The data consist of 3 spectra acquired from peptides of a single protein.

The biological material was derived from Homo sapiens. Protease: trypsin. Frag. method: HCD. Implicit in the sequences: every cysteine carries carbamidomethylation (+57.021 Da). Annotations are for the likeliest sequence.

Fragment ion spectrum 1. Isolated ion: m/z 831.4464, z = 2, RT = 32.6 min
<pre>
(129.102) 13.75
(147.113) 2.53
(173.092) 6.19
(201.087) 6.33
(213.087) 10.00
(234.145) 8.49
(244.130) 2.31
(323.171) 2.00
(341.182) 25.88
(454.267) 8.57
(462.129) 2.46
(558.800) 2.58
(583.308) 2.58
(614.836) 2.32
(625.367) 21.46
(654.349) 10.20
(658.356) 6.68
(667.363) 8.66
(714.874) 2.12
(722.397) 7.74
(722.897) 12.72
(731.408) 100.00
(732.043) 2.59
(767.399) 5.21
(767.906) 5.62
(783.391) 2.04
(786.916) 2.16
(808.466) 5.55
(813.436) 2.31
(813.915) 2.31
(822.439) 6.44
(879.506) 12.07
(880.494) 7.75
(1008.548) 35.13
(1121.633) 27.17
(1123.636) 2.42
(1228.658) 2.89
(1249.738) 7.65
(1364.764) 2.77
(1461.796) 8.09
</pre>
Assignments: y1-H2O 129.102, y1 147.113, a2 173.092, b2 201.087, PD internal 213.087, y2 234.145, DK internal 244.130, PDK internal 341.182, PDKI internal 454.267, PDKIE internal 583.308, y11++ 625.367, b6 654.349, b13++ 714.874, y13-H2O++ 722.397, y13-NH3++ 722.897, y13++ 731.408, b7 783.391, y14-H2O++ 786.916, y7 808.466, prec-H2O++ 822.439, y8 879.506, y9 1008.548, y10 1121.633, y11 1249.738, y12 1364.764, y13 1461.796
Best hit: AEPDKIEAFRASLSK - 0.99

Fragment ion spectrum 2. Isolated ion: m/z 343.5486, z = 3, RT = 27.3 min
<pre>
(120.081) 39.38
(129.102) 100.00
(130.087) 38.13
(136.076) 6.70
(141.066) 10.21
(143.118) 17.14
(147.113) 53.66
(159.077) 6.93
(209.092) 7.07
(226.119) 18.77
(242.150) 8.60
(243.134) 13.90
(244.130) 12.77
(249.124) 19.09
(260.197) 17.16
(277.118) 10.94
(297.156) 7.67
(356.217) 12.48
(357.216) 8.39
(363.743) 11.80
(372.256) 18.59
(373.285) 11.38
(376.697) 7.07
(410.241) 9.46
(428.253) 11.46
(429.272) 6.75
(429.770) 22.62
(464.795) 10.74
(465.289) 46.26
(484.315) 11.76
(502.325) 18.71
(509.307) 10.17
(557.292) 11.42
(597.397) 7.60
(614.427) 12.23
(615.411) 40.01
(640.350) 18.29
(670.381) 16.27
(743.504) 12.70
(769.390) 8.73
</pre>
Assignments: y1-H2O 129.102, y1-NH3 130.087, a2 143.118, y1 147.113, IQ[+0.9840] internal 243.134, DK internal 244.130, y2 260.197, IQ[+0.9840]L internal 356.217, DKI internal 357.216, y6-NH3++ 363.743, y6++ 372.256, y3 373.285, ADKI internal 428.253, y7++ 429.770, y8++ 465.289, y4-H2O 484.315, y4 502.325, b5-H2O 509.307, y5 615.411, y6 743.504
Best hit: VADKIQ[+0.9840]LIK - 0.99

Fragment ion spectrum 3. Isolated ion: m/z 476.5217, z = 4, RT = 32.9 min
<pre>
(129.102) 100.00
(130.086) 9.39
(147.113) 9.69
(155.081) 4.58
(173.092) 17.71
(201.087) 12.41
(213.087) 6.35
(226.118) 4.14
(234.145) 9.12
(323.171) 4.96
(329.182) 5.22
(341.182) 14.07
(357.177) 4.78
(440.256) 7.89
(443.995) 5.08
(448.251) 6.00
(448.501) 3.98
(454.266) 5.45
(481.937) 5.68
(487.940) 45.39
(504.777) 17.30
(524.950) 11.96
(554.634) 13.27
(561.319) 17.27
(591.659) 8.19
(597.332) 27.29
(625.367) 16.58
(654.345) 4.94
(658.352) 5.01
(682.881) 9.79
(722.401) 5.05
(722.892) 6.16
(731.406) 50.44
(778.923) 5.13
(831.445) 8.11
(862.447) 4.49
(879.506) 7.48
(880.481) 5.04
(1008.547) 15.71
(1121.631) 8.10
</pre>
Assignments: y1-H2O 129.102, y1-NH3 130.086, y1 147.113, AE-CO internal 173.092, AE internal 201.087, PD internal 213.087, y2 234.145, KAE internal 329.182, PDK internal 341.182, y8++ 440.256, y16++++ 448.251, y16++++ isotope 448.501, PDKI internal 454.266, y13+++ 487.940, y9++ 504.777, y15+++ 554.634, y10++ 561.319, y16+++ 597.332, y11++ 625.367, b6 654.345, y12++ 682.881, y13-H2O++ 722.401, y13-NH3++ 722.892, y13++ 731.406, b14++ 778.923, y15++ 831.445, y8 879.506, y9 1008.547, y10 1121.631
Best hit: IKAEPDKIEAFRASLSK - 0.99

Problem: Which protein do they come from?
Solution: Phosphoglycerate kinase 2 (PGK2, P07205).

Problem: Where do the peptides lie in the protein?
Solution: IKAEPDKIEAFRASLSK (140-156), AEPDKIEAFRASLSK (142-156), VADKIQLIK (217-225).

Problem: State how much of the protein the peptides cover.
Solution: In residues: 26 of 417, or 6%.